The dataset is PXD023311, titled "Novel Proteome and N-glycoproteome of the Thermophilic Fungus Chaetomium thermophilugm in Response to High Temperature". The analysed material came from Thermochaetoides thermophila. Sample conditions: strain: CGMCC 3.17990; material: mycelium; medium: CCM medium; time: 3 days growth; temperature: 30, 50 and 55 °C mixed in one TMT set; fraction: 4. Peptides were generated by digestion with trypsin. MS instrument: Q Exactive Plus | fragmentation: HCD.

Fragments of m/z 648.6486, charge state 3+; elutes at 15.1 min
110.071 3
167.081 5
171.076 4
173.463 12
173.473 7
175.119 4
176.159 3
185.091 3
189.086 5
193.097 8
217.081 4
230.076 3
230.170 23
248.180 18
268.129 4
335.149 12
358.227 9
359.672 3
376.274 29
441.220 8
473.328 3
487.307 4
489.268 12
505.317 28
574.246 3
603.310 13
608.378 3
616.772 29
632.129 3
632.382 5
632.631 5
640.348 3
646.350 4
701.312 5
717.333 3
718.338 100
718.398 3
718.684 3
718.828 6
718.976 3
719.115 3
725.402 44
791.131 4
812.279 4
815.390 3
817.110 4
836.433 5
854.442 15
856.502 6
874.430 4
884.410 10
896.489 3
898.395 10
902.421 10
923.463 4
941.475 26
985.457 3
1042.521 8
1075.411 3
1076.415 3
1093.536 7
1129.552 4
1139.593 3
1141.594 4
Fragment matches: none
Plausible peptides: unidentified
Neutral mass: 1942.924 Da